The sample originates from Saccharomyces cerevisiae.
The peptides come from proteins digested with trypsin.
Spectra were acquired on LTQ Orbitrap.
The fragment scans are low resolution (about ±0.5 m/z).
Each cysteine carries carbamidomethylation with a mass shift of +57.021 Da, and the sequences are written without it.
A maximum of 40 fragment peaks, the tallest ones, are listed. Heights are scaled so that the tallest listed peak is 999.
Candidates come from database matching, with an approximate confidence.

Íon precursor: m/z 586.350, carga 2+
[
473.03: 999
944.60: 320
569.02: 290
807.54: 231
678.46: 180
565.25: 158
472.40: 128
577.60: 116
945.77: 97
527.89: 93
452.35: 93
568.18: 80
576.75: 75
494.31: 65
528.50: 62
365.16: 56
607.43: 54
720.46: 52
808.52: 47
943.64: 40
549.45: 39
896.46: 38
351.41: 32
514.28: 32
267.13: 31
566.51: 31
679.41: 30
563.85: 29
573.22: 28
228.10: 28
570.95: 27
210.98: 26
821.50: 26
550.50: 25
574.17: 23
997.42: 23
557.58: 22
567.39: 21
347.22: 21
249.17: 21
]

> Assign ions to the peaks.
351.41  y3
452.35  y4
565.25  y5
678.46  y6
807.54  y7
944.60  y8
473.03  y8++
228.10  b2
365.16  b3
494.31  b4
607.43  b5
720.46  b6
821.50  b7
527.89  y9-H2O++
347.22  b3-H2O
577.60  precursor-H2O++
679.41  y6 M+1
808.52  y7 M+1
945.77  y8 M+1

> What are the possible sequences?
  VQHEIITGLR(+6) (secure, 99%)

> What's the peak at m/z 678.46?
At m/z 678.46: y6, corresponding to the last 6 residues (IITGLR), charge 1+.

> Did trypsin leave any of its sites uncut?
No.